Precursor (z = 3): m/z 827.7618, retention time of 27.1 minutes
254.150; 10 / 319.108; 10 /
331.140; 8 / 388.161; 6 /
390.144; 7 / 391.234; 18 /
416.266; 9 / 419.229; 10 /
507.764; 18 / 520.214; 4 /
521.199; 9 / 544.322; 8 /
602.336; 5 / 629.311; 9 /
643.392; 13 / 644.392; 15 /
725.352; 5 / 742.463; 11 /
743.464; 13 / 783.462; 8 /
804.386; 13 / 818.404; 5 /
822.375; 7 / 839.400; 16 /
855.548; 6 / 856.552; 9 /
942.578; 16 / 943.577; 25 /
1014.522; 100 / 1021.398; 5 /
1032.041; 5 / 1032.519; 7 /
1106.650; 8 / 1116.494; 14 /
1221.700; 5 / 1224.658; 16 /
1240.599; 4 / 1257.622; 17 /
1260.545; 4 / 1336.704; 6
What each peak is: [(804.386, "y7"), (1014.522, "y9"), (507.764, "y9 2+"), (1224.658, "y11"), (419.229, "b4"), (1257.622, "b12"), (254.150, "b3-H2O"), (1240.599, "b12-NH3"), (391.234, "a4")]
Top hit: ITGFPGTVQNQNPLPISDQEVAR [0.60]
Neutral mass: 2480.264 Da

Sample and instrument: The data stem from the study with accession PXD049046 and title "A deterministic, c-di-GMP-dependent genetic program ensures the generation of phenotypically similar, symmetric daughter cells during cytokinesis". Source species: Myxococcus xanthus. The sample: material: cells; treatment: biotin 100 µM and cephalexin 35 µg/ml; time: 4 h; medium: 1% CTT liquid medium; extract: streptavidin enrichment of biotinylated proteins, on-bead tryptic digest. Protease: trypsin. The fragmentation method was HCD, and the measurements were made on Orbitrap Exploris 480.